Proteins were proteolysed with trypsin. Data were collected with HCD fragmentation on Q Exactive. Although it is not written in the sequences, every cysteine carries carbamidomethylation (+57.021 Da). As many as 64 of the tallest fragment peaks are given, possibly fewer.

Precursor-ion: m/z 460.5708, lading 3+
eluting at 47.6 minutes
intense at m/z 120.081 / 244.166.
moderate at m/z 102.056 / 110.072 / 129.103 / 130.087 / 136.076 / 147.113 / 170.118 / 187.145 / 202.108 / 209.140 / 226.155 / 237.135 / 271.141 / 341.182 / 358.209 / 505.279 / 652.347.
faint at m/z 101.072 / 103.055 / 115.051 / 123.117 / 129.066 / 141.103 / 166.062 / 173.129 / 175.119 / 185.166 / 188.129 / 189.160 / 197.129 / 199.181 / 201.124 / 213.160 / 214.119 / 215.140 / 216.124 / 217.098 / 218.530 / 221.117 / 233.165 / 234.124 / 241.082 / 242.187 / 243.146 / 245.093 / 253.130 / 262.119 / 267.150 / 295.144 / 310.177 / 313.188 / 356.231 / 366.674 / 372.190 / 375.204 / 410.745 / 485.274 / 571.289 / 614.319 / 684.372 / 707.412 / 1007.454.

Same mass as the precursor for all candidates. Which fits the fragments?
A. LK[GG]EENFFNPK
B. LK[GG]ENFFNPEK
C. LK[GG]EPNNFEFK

A
The b and y ions that match come to 8 for A, 3 for B and 3 for C.

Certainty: 0.99
Fragment annotation: 102.056 (imm E); 120.081 (imm F); 129.103 (y1-H2O); 130.087 (y1-NH3); 147.113 (y1); 226.155 (y2-H2O); 234.124 (internal NF-CO); 244.166 (y2); 262.119 (internal NF); 267.150 (internal FF-CO); 295.144 (internal FF); 341.182 (y3-NH3); 356.231 (b2); 358.209 (y3); 372.190 (internal K[GG]E); 485.274 (b3); 505.279 (y4); 614.319 (b4); 652.347 (y5); 1007.454 (y8-NH3)